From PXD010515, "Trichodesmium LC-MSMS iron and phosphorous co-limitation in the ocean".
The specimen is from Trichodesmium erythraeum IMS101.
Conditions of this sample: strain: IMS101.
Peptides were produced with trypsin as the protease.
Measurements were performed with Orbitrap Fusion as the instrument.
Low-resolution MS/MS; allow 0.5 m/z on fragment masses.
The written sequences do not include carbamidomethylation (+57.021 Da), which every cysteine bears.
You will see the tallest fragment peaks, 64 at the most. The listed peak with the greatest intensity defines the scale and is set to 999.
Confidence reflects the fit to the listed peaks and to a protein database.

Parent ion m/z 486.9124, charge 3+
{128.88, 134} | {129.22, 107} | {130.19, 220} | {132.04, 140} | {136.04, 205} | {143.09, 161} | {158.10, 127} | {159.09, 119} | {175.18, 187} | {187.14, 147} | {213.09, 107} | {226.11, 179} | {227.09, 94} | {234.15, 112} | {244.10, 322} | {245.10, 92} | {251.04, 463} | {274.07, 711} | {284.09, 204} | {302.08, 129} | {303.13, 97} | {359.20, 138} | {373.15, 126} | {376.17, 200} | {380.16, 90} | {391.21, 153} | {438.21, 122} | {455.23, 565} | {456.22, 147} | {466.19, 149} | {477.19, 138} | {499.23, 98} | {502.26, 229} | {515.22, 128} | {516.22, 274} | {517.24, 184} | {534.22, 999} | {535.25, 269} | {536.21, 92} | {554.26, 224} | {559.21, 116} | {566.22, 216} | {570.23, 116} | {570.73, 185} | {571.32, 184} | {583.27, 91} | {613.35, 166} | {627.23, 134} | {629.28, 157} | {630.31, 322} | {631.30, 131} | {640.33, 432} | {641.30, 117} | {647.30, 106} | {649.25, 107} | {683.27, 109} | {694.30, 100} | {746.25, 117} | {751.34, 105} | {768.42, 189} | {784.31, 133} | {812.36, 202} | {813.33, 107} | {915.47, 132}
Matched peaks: imm(Y) (136.04); y(1)-NH3 (158.10); y(1) (175.18); y(2)-H2O (244.10); b(2)-H2O (274.07); y(3) (376.17); b(3) (391.21); y(4) (477.19); y(5)-H2O (516.22); y(5) (534.22); y(5) M+1 (535.25); b(4) (554.26); y(6)-NH3 (630.31); y(6)-NH3 M+1 (631.30); y(6) (647.30); b(5) (683.27); b(6) (812.36); b(6) M+1 (813.33)
Possible peptides:
- KYVYEELGTNSR, probability 0.99
Elemental formula: C64H99N17O22
Precursor mass error: +0.2 ppm
Cleavages seen: 8 of 11
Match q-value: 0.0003
Measured neutral mass: 1457.715 Da